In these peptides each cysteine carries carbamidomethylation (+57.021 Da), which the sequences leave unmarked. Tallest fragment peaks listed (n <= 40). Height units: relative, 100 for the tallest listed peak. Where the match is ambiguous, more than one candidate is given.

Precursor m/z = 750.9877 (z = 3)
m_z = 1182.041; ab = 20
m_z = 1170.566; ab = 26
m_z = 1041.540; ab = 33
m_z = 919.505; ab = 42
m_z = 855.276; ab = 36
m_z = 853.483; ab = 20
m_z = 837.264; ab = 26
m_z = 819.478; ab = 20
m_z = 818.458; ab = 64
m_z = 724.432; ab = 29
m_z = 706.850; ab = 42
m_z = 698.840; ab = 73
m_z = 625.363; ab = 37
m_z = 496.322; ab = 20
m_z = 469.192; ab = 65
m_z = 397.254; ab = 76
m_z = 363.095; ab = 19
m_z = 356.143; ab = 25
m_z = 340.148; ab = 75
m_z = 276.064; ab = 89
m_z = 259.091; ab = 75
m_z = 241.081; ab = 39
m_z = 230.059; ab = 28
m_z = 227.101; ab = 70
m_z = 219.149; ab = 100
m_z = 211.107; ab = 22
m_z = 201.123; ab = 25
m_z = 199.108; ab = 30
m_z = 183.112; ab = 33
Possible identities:
  CDSEFDTPEEGMEVEVHIK | high, 99%
Chemical formula: C94H143N23O37S2 | Matched intensity: 39% | Cleavages seen: 9 of 18 | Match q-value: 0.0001 | Protein match: peptidylprolyl isomerase (TRIADDRAFT_51478, B3RJB5) | Location: 150-168
What each peak is: 276.064: b2; 356.143: int. PEE; 363.095: b3; 397.254: y3; 496.322: y4; 625.363: y5; 698.840: y12²⁺; 724.432: y6; 837.264: b7-H2O; 855.276: b7; 1041.540: y9; 1170.566: y10

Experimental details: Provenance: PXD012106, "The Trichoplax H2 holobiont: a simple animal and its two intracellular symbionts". The origin of the sample is Trichoplax sp. H2. Sample details: material: whole animals. Digestion was done with trypsin. Precursors were fragmented using HCD; instrument: Q Exactive.